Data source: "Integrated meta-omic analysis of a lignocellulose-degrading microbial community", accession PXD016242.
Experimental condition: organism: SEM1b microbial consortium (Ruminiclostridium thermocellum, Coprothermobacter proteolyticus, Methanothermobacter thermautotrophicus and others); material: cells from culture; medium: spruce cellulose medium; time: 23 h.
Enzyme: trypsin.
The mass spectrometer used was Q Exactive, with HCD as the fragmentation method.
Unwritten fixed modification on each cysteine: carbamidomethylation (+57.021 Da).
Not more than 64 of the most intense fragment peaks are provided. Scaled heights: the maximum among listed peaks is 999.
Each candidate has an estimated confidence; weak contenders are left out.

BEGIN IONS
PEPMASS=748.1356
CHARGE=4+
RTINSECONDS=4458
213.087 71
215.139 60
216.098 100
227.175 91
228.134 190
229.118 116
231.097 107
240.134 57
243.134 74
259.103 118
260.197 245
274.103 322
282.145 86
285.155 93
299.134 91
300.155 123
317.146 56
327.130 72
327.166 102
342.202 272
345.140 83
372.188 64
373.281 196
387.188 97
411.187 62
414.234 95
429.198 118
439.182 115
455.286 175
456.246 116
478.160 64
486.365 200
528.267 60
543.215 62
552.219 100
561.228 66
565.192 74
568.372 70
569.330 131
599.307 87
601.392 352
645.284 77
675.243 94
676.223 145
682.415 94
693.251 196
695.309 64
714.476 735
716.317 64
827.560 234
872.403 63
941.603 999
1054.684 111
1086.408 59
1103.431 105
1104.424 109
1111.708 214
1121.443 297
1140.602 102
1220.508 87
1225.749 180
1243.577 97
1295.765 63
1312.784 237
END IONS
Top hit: GASTDNM[Oxidation]PTTEVASGELSNGINIIDLLLK - confident, 99%
Mods: oxidation on M7
Intensity explained: 82%
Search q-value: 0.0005
Protein match: Tyrosine--tRNA ligase (tyrS, A3DDC9)
Position in protein: 322-350
Taxon: Acetivibrio thermocellus
Observed mass: 2988.513 Da
Interpreted peaks: {"y2": 260.197, "y3": 373.281, "y4": 486.365, "y5": 601.392, "y6": 714.476, "y7": 827.560, "y8": 941.603, "y9": 1054.684, "y10": 1111.708, "y11": 1225.749, "y12": 1312.784, "b3": 216.098, "b4": 317.146, "b7": 693.251, "b11": 1121.443, "b12": 1220.508, "y12-NH3": 1295.765, "b4-H2O": 299.134, "b7-H2O": 675.243, "b7-NH3": 676.223, "b11-H2O": 1103.431, "b11-NH3": 1104.424, "internal TE-H2O": 213.087, "internal EL-CO": 215.139, "internal II": 227.175, "internal IN": 228.134, "internal EV": 229.118, "internal TE": 231.097, "internal EL": 243.134, "internal SNG": 259.103, "internal SGE": 274.103, "internal PTT-H2O": 282.145, "internal NGI": 285.155, "internal PTT": 300.155, "internal IID": 342.202, "internal ASGE": 345.140, "internal LSNG": 372.188, "internal EVAS": 387.188, "internal PTTE": 429.198, "internal IIDL": 455.286, "internal NIID": 456.246, "internal TDNM[Oxidation]": 478.160, "internal PTTEV": 528.267, "internal PTTEVA": 599.307}